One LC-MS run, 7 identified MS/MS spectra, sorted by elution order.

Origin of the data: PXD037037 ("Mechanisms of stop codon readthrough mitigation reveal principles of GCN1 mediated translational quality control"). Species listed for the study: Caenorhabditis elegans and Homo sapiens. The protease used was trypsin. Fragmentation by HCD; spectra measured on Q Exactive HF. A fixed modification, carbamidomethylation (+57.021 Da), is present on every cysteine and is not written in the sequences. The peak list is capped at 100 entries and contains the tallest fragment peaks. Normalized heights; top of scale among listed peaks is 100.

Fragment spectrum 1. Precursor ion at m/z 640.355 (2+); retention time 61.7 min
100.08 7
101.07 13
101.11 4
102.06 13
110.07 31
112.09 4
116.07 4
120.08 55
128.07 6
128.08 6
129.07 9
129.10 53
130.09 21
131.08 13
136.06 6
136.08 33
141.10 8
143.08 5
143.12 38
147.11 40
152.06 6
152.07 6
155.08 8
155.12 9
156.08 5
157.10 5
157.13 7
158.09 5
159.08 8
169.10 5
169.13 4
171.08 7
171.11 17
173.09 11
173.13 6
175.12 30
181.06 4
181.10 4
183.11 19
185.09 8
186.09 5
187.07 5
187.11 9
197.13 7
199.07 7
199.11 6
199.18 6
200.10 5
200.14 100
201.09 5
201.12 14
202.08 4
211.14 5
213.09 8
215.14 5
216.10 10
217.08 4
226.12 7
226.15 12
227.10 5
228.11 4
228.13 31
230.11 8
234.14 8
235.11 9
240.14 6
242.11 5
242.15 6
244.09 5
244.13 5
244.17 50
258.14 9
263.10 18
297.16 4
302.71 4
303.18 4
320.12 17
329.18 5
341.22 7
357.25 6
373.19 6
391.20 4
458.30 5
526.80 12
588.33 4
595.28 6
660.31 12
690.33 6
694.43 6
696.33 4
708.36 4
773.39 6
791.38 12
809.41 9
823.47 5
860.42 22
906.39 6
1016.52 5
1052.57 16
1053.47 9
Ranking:
* NITQEHVTLPK | 99%
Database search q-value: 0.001
From protein: Ribosome biogenesis protein NOP53 (Y39B6A.33, Q9NEU5)
What each peak is: {"Q immonium": 101.07, "K immonium": 101.11, "E immonium": 102.06, "H immonium": 110.07, "y(1)-H2O": 129.10, "y(1)-NH3": 130.09, "y(1)": 147.11, "a(2)": 200.14, "y(2)-H2O": 226.15, "b(2)": 228.13, "y(2)": 244.17, "b(3)": 329.18, "y(3)": 357.25, "y(4)": 458.30, "y(9)^2": 526.80, "y(6)": 694.43, "y(7)": 823.47, "y(9)": 1052.57}

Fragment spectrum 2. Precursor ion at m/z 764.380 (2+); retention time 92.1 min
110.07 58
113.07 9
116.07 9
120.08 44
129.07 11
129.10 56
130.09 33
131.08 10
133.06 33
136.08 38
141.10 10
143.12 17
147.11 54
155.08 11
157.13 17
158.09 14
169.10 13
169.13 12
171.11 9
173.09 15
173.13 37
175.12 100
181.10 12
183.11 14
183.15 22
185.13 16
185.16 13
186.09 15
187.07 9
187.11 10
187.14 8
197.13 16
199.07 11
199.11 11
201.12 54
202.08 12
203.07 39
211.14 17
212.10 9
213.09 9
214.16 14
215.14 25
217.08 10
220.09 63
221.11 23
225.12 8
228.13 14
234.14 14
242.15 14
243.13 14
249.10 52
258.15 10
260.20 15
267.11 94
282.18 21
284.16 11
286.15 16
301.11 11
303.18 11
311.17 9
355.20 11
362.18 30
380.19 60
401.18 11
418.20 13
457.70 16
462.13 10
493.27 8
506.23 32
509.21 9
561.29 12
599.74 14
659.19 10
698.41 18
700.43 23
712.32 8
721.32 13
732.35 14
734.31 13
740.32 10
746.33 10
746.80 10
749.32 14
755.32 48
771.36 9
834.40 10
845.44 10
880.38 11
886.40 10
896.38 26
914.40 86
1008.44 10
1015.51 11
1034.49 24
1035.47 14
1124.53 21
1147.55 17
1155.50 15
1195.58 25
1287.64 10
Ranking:
* EHLIAEICGEDLK as its M+1 isotope | 99%
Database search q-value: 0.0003
From protein: HECT-type E3 ubiquitin transferase (eel-1, U4PBY0)
What each peak is: {"H immonium": 110.07, "y(1)-H2O": 129.10, "y(1)-NH3": 130.09, "y(1)": 147.11, "b(2)-H2O": 249.10, "y(2)": 260.20, "b(2)": 267.11, "b(3)-H2O": 362.18, "b(3)": 380.19, "internal CGED": 462.13, "b(4)": 493.27, "y(5)": 561.29, "y(6)": 721.32, "y(7)": 834.40, "y(9)": 1034.49, "y(10)": 1147.55}

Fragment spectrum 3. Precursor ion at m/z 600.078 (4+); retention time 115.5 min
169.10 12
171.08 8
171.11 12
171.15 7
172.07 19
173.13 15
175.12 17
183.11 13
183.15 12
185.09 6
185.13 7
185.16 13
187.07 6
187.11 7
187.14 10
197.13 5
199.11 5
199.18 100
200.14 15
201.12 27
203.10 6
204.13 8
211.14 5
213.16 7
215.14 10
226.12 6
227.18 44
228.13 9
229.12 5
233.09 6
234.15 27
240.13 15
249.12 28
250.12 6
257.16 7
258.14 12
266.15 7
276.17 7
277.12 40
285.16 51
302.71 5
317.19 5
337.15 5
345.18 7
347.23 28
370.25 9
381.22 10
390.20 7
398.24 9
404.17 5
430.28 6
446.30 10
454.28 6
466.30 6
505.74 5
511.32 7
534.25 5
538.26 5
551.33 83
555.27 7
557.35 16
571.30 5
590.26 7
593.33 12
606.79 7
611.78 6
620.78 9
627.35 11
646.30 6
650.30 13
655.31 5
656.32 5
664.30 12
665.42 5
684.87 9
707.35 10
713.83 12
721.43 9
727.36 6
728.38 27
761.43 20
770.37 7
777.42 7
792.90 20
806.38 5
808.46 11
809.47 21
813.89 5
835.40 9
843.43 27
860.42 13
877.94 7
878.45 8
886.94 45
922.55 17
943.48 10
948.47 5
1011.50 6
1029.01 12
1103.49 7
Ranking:
* LIIGNLSTESDANRIESHVLSK as its M+1 isotope | 99%
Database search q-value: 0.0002
What each peak is: {"a(2)": 199.18, "y(4)-NH3^2": 215.14, "b(2)": 227.18, "y(2)": 234.15, "internal IGN": 285.16, "y(3)": 347.23, "internal IIGN": 398.24, "y(4)": 446.30, "b(5)": 511.32, "y(11)^2": 627.35, "y(12)^2": 684.87, "y(13)^2": 728.38, "y(14)^2": 792.90, "y(15)^2": 843.43, "y(16)-H2O^2": 877.94, "y(16)-H2O^2 isotope": 878.45, "y(16)^2": 886.94, "y(17)^2": 943.48, "y(19)^2": 1029.01}

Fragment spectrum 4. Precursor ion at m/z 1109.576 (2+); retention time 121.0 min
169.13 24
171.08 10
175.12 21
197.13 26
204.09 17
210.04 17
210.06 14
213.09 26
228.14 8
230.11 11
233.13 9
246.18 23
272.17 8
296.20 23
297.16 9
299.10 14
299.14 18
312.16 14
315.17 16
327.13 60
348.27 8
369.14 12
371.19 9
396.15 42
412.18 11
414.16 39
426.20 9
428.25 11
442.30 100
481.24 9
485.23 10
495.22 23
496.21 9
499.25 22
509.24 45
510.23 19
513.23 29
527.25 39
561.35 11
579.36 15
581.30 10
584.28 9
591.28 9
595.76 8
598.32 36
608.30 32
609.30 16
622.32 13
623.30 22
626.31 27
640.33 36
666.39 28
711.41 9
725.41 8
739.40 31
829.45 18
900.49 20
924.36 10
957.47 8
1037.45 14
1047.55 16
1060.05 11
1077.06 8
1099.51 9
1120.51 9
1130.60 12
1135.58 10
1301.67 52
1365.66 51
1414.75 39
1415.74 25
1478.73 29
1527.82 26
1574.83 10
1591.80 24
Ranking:
* VPDNSIIIGNM(ox)FAYSHPVVK as its M+1 isotope | 99%
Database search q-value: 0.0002
From protein: Ig-like domain-containing protein (zig-11, Q9BPN5)
What each peak is: {"a(2)": 169.13, "b(2)": 197.13, "y(2)": 246.18, "internal PVV": 296.20, "internal NSI-H2O": 297.16, "b(3)": 312.16, "internal NSI": 315.17, "internal PDN": 327.13, "internal PDNS": 414.16, "b(4)": 426.20, "internal NSII": 428.25, "y(4)": 442.30, "a(5)": 485.23, "b(5)-H2O": 495.22, "b(5)-NH3": 496.21, "b(5)": 513.23, "internal PDNSI": 527.25, "y(5)": 579.36, "a(6)": 598.32, "b(6)-H2O": 608.30, "b(6)-NH3": 609.30, "b(6)": 626.31, "internal PDNSII": 640.33, "y(6)": 666.39, "b(7)": 739.40, "y(7)": 829.45, "y(8)": 900.49, "y(9)": 1047.55, "y(10)-CH4SO": 1130.60, "y(12)": 1365.66, "y(13)": 1478.73, "y(14)-CH4SO": 1527.82, "y(14)-NH3": 1574.83, "y(14)": 1591.80}

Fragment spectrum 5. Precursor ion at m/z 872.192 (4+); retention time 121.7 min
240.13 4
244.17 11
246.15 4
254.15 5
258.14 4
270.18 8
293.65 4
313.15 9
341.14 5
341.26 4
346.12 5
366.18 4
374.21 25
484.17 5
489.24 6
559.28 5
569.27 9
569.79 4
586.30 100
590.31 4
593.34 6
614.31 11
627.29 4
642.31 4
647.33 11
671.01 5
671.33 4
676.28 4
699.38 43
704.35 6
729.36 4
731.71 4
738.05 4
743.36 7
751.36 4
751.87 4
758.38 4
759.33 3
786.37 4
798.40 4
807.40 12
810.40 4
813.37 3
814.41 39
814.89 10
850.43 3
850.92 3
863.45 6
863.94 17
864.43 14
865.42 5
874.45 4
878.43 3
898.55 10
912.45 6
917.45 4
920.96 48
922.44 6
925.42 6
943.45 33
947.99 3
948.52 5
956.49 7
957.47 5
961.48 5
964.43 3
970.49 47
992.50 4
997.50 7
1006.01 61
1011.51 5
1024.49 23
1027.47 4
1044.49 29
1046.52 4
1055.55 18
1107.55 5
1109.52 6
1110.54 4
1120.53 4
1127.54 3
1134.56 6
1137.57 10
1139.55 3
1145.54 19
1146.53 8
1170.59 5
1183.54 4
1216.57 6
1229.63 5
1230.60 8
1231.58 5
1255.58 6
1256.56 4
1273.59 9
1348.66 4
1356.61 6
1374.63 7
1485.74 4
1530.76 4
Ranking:
* LVGVSHGMGADLPNHQLNVAVTGATTEDLPDQAR as its M+2 isotope | 99%
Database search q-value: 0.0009
From protein: Lipase_GDSL domain-containing protein (CELE_F36A2.9, Q8I4J6)
What each peak is: {"internal VTG-H2O": 240.13, "y(2)": 246.15, "internal VTG": 258.14, "b(3)": 270.18, "y(5)^2": 293.65, "internal PDQ": 341.14, "internal TED": 346.12, "y(3)": 374.21, "y(4)": 489.24, "y(5)-NH3": 569.27, "y(5)": 586.30, "internal PNHQL": 590.31, "b(6)": 593.34, "b(18)^3": 614.31, "b(19)^3": 647.33, "b(20)^3": 671.01, "y(6)": 699.38, "internal PNHQLN": 704.35, "b(15)^2": 743.36, "b(16)-H2O^2": 798.40, "b(16)^2": 807.40, "y(7)": 814.41, "b(17)^2": 863.94, "b(18)-NH3^2": 912.45, "b(18)^2": 920.96, "y(8)-H2O": 925.42, "y(8)": 943.45, "b(19)-H2O^2": 961.48, "b(19)^2": 970.49, "b(20)-NH3^2": 997.50, "b(20)^2": 1006.01, "b(11)": 1024.49, "y(9)-NH3": 1027.47, "y(9)": 1044.49, "b(21)^2": 1055.55, "y(10)-H2O": 1127.54, "b(23)^2": 1134.56, "b(12)": 1137.57, "y(10)": 1145.54, "y(11)": 1216.57, "y(12)-H2O": 1255.58, "y(12)-NH3": 1256.56, "y(12)": 1273.59, "b(14)": 1348.66, "y(13)": 1374.63, "b(15)": 1485.74}

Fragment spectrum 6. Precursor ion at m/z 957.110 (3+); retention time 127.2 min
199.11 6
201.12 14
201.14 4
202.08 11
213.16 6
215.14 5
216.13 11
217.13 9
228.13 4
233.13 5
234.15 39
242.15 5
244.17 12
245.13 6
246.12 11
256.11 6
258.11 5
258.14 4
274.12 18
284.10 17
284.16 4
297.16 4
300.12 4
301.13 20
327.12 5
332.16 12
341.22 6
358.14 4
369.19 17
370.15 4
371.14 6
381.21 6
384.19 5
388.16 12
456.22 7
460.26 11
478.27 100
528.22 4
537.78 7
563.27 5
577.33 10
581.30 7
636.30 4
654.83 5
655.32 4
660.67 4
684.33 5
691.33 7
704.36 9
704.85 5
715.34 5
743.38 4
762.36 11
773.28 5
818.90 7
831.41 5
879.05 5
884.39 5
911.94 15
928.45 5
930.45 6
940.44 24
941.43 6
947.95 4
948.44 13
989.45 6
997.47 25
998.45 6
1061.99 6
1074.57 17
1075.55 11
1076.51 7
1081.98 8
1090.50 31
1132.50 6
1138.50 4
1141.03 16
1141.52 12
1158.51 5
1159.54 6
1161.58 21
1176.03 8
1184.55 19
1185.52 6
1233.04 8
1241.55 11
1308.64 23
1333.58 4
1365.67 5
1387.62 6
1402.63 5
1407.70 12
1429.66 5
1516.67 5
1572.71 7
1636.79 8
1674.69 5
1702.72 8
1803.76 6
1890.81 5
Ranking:
* LSWNSTGENGGENDVFSPRDEVPFSK as its M+1 isotope | 99%
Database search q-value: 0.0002
From protein: Heat shock protein 110 (hsp-110, Q05036)
What each peak is: {"b(2)": 201.12, "internal NS": 202.08, "y(2)-H2O": 216.13, "internal PF-CO": 217.13, "y(2)": 234.15, "internal PF": 245.13, "internal SW-CO": 246.12, "internal SW-H2O": 256.11, "internal SW": 274.12, "internal WN": 301.13, "internal FSP": 332.16, "internal GENG": 358.14, "b(3)-H2O": 369.19, "internal SWN-H2O": 370.15, "y(3)": 381.21, "internal SWN": 388.16, "internal SPRD": 456.22, "y(4)-H2O": 460.26, "y(4)": 478.27, "y(9)^2": 537.78, "y(5)": 577.33, "y(10)^2": 581.30, "y(11)^2": 654.83, "y(12)^2": 704.36, "y(14)^2": 818.90, "y(16)^2": 911.94, "y(17)^2": 940.44, "b(9)": 989.45, "y(18)^2": 997.47, "y(19)^2": 1061.99, "y(9)": 1074.57, "b(20)^2": 1081.98, "y(20)^2": 1090.50, "y(21)-NH3^2": 1132.50, "y(21)^2": 1141.03, "y(10)": 1161.58, "y(22)-NH3^2": 1176.03, "y(22)^2": 1184.55, "y(23)-NH3^2": 1233.04, "y(23)^2": 1241.55, "y(11)": 1308.64, "y(12)": 1407.70, "y(14)": 1636.79}

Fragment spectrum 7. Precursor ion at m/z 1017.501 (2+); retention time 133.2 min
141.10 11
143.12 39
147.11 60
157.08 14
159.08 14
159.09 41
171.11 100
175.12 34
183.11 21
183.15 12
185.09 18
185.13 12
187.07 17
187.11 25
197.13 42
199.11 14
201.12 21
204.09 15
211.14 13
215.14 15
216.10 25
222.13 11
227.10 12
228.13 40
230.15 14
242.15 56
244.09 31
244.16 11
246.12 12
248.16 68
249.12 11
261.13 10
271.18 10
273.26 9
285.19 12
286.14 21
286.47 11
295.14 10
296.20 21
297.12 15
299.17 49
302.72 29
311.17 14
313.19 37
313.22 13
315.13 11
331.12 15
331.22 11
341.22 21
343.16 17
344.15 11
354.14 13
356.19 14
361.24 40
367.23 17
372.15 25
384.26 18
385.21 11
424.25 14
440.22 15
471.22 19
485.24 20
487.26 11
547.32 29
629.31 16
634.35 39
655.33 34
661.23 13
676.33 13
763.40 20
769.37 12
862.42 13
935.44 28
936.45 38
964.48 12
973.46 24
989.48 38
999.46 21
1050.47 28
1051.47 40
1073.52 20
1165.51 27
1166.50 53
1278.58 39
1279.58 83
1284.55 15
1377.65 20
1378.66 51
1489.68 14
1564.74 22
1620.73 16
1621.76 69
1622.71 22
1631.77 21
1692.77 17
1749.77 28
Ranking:
* VALGAGGEVLDDGDESWITK as its M+2 isotope | 99%
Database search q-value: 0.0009
From protein: ANK_REP_REGION domain-containing protein (CELE_F22G12.4, O45398)
What each peak is: {"a(2)": 143.12, "y(1)": 147.11, "W immonium": 159.09, "b(2)": 171.11, "y(2)-H2O": 230.15, "internal ALG": 242.15, "internal GGE": 244.09, "y(2)": 248.16, "internal GEV": 286.14, "internal LGAG": 299.17, "internal ALGA": 313.19, "a(4)": 313.22, "internal AGGE": 315.13, "b(4)": 341.22, "internal GGEV": 343.16, "y(3)": 361.24, "y(4)": 547.32, "y(5)": 634.35, "y(6)": 763.40, "y(8)": 935.44, "y(8) isotope": 936.45, "y(9)": 1050.47, "y(9) isotope": 1051.47, "y(10)": 1165.51, "y(11)": 1278.58, "y(11) isotope": 1279.58, "y(12)": 1377.65, "y(12) isotope": 1378.66, "y(13)-NH3": 1489.68, "y(15)": 1620.73}